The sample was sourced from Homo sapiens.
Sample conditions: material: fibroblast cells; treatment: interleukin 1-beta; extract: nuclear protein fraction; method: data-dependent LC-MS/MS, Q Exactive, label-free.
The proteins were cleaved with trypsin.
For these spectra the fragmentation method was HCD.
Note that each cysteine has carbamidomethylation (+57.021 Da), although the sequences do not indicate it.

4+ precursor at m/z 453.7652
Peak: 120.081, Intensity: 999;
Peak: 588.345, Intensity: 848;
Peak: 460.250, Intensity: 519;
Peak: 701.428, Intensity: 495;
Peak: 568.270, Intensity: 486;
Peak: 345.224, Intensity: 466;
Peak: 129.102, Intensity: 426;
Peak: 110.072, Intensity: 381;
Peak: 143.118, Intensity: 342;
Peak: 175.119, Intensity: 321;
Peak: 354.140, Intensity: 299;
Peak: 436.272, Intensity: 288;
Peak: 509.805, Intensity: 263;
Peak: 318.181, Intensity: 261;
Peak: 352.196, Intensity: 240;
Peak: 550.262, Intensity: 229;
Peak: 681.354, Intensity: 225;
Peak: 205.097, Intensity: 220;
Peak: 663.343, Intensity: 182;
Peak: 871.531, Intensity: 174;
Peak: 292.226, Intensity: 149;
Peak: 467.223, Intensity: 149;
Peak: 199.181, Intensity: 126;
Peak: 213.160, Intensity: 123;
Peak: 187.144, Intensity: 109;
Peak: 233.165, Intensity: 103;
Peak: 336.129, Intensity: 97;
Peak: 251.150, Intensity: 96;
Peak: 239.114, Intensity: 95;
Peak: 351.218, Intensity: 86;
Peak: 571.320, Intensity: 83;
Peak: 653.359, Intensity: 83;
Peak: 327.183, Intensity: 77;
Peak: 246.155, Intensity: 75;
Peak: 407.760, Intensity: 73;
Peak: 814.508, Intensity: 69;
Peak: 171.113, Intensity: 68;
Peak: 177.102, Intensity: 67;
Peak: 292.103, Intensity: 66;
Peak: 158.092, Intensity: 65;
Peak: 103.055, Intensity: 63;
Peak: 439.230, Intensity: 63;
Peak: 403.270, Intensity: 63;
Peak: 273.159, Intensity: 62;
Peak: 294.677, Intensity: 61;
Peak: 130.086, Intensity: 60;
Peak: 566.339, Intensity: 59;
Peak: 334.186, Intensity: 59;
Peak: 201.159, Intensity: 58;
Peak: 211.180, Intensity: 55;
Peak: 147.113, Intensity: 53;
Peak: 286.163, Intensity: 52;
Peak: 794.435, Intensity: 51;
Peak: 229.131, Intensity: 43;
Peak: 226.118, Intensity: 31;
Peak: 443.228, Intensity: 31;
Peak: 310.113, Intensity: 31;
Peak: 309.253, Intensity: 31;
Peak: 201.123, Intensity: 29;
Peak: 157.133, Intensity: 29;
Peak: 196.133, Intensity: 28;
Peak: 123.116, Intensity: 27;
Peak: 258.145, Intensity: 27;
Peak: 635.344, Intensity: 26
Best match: TLHTDILFGLIKDVAR
Match confidence: 0.99
Other candidates: none
Mods: none; Formula: C83H138N22O23; Monoisotopic mass: 1811.0305 Da; Mass error: +0.6 ppm; Matched intensity: 82%; Precursor neutral mass: 1811.032 Da; Order not fixed by the main ion series: T1-H3, T4-D5
Assigned peaks:
imm(H)	110.07
imm(F)	120.08
int(GL-CO)	143.12
y_1-NH3	158.09
int(GL)	171.11
y_1	175.12
int(FG-CO)	177.10
a_2	187.14
int(FG)	205.10
y_2-NH3	229.13
int(HT)	239.11
y_2	246.16
int(LH)	251.15
y_5-NH3²⁺	286.16
y_5²⁺	294.68
int(LFG)	318.18
b_3-H2O	334.19
int(HTD-H2O)	336.13
y_3	345.22
y_6²⁺	351.22
b_3	352.20
int(HTD)	354.14
y_7²⁺	407.76
y_8²⁺	436.27
y_4-NH3	443.23
y_4	460.25
int(LHTD)	467.22
y_9²⁺	509.81
b_5-H2O	550.26
b_5	568.27
y_5-NH3	571.32
y_5	588.35
a_6	653.36
b_6-H2O	663.34
b_6	681.35
y_6	701.43
b_7	794.44
y_7	814.51
y_8	871.53